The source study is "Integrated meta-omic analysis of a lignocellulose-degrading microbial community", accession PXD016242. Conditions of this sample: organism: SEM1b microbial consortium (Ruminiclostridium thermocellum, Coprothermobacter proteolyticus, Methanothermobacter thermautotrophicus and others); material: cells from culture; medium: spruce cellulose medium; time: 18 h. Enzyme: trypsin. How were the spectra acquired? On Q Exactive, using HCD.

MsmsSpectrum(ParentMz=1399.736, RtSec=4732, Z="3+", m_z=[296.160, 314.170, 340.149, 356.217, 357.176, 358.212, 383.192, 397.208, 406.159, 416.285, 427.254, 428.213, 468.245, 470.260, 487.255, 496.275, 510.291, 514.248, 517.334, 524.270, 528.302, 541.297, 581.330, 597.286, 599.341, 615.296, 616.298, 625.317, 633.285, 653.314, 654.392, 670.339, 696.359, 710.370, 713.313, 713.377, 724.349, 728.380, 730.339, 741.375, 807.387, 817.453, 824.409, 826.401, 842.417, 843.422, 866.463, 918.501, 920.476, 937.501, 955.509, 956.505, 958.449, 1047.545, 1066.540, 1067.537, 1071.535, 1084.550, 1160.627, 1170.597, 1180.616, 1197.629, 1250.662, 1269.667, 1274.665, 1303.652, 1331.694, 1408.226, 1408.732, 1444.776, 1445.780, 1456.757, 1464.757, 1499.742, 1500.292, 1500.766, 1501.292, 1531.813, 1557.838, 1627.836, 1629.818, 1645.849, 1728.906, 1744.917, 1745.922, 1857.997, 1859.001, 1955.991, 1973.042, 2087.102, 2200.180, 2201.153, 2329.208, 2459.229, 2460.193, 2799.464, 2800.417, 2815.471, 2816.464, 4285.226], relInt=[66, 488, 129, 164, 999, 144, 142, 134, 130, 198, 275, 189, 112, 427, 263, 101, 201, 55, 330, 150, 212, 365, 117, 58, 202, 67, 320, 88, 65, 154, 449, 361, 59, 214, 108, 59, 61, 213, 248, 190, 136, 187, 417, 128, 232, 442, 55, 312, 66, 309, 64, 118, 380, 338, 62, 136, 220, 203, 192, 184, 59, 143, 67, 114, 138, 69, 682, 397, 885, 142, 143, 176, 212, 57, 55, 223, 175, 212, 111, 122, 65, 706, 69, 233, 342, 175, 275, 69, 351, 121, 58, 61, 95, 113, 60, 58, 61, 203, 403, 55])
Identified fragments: [(416.285, "y4"), (517.334, "y5 +T"), (654.392, "y6 +H"), (817.453, "y7 +Y"), (918.501, "y8 +T"), (1047.545, "y9 +E"), (524.270, "y9++"), (1160.627, "y10 +I"), (1274.665, "y11 +N"), (1331.694, "y12 +G"), (1444.776, "y13 +L"), (1531.813, "y14 +S"), (1645.849, "y15 +N"), (1744.917, "y16 +V"), (1857.997, "y17 +L"), (1973.042, "y18 +D"), (2201.153, "y20 +N[+0.9840]I"), (2459.229, "y22 +EE"), (1303.652, "y23++ +F"), (1408.732, "y25++ +PI"), (1500.766, "y27++ +AI"), (1728.906, "y31++"), (357.176, "b3 +NIE"), (470.260, "b4 +L"), (541.297, "b5 +A"), (670.339, "b6 +E"), (741.375, "b7 +A"), (842.417, "b8 +T"), (955.509, "b9 +L"), (1084.550, "b10 +E"), (1197.629, "b11 +L"), (1627.836, "y15-H2O"), (1955.991, "y18-NH3"), (1456.757, "y26-NH3++"), (340.149, "b3-NH3"), (653.314, "b6-NH3"), (724.349, "b7-NH3"), (824.409, "b8-H2O"), (937.501, "b9-H2O"), (1066.540, "b10-H2O"), (1180.616, "b11-NH3"), (1250.662, "b12-H2O"), (713.377, "a7"), (296.160, "int. ELA-H2O"), (314.170, "int. ELA"), (356.217, "int. IEL"), (358.212, "int. PIF"), (406.159, "int. FEE"), (427.254, "int. IELA"), (487.255, "int. PIFE"), (616.298, "int. PIFEE"), (1445.780, "y13 isotope"), (1745.922, "y16 isotope"), (1859.001, "y17 isotope")]
Possible peptides:
1. NIELAEATLELAIPIFEEN[+0.9840]IDLVNSLGNIETYHTGLVK [70%]
2. NIELAEATLELAIPIFEENIDLVNSLGNIETYHTGLVK with an M+1 precursor [5%]
The 1 Da shift has two readings: isotope or deamidation.